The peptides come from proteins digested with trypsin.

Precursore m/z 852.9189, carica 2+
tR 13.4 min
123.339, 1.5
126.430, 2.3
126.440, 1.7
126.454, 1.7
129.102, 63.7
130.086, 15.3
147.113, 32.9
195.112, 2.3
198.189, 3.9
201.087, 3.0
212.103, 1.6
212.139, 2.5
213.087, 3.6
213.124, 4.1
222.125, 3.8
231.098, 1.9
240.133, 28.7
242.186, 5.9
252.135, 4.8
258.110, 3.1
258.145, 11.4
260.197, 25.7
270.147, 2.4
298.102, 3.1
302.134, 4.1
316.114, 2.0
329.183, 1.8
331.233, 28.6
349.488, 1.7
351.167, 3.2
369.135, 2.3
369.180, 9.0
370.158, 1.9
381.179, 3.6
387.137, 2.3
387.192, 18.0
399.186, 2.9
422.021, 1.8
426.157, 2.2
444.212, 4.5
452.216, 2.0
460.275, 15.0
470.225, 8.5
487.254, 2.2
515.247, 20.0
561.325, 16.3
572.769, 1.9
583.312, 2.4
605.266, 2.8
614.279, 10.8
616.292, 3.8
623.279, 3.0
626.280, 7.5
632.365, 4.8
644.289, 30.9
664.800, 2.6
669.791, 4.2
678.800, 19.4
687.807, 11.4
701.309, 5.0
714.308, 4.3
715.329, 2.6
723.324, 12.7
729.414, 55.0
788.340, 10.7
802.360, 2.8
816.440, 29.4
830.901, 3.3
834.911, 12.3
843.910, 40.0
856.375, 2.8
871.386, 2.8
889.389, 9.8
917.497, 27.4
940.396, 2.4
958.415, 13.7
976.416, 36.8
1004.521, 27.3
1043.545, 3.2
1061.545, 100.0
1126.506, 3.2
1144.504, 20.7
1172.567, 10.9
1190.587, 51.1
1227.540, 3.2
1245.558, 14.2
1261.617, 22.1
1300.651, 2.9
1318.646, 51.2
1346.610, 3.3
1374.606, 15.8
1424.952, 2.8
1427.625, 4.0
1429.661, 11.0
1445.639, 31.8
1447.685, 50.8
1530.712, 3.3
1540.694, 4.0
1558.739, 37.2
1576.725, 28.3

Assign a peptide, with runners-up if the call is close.
#1 KEEGAEGSTSPATEALK	99%

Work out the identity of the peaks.
129.102 y1-18; 130.086 y1-17; 147.113 y1; 201.087 AE internal; 213.087 TE-18 internal; 231.098 TE internal; 240.133 b2-18; 242.186 y2-18; 252.135 PAT-18 internal; 258.110 EGA internal; 258.145 b2; 260.197 y2; 270.147 PAT internal; 298.102 EEG-18 internal; 302.134 ATE internal; 316.114 EEG internal; 331.233 y3; 369.180 b3-18; 370.158 b3-17; 387.192 b3; 399.186 PATE internal; 444.212 b4; 460.275 y4; 470.225 PATEA internal; 487.254 a5; 515.247 b5; 561.325 y5; 572.769 b12^2; 583.312 PATEAL internal; 614.279 b13-18^2; 616.292 a6; 623.279 b13^2; 626.280 b6-18; 632.365 y6; 644.289 b6; 678.800 b14-18^2; 687.807 b14^2; 701.309 b7; 714.308 b15-18^2; 723.324 b15^2; 729.414 y7; 788.340 b8; 816.440 y8; 843.910 precursor-18^2; 871.386 b9-18; 889.389 b9; 917.497 y9; 958.415 b10-18; 976.416 b10; 1004.521 y10; 1043.545 y11-18; 1061.545 y11; 1126.506 b12-18; 1144.504 b12; 1172.567 y12-18; 1190.587 y12; 1227.540 b13-18; 1245.558 b13; 1261.617 y13; 1300.651 y14-18; 1318.646 y14; 1346.610 a14; 1374.606 b14; 1427.625 b15-18; 1429.661 y15-18; 1445.639 b15; 1447.685 y15; 1540.694 b16-18; 1558.739 b16; 1576.725 y16

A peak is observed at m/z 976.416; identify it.
Peak at m/z 976.416, assigned b10: the first 10 residues (KEEGAEGSTS), charge 1+.

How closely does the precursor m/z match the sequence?
Calculated m/z: 852.9180; error: +1.1 ppm.

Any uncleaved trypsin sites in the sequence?
1 skipped, after K1.